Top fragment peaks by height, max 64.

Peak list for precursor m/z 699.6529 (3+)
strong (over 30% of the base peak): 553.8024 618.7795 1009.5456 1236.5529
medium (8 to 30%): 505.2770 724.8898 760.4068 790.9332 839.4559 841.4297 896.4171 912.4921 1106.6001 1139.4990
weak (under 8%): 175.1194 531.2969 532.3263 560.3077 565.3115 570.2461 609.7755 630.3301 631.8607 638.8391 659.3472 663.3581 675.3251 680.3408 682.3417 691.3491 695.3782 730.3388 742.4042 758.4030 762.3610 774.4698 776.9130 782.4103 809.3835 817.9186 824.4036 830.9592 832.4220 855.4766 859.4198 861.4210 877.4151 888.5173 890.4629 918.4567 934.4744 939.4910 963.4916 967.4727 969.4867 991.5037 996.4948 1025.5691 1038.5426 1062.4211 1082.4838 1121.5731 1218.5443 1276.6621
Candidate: AGESAASSSLPGGESEDFKDR (very high)
Cleavages seen: 10 of 20
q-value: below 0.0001
From protein: Microtubule-binding protein, putative (BN1205_001850, B6KHK8)
Organism: Toxoplasma gondii
Measured neutral mass: 2095.937 Da
Order taken from the database: A1-S7, G13-E14, F18-D20
Labelled peaks:
ion	m/z
y1	175.1194
y4	565.3115
y10(2+)	570.2461
y11-18(2+)	609.7755
y11(2+)	618.7795
y12(2+)	675.3251
y5	680.3408
y14(2+)	762.3610
y6	809.3835
y7	896.4171
y9	1082.4838
y10	1139.4990
y11-18	1218.5443
y11	1236.5529

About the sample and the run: Species listed for the study: Homo sapiens and Toxoplasma gondii RH. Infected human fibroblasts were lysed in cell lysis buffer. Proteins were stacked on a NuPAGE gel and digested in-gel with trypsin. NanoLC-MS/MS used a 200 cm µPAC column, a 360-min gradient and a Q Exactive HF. Sample details: strain: RH AP2XII-1 mAID / AP2XI-2 mAID; material: infected human foreskin fibroblast cells; genotype: AP2XII-1 and AP2XI-2 conditional double knockdown (auxin-inducible degron); treatment: indole-3-acetic acid (AP2 depletion); time: 48 h; medium: DMEM with 10% fetal bovine serum. The proteins underwent trypsin digestion. Mass spectrometer: Q Exactive HF.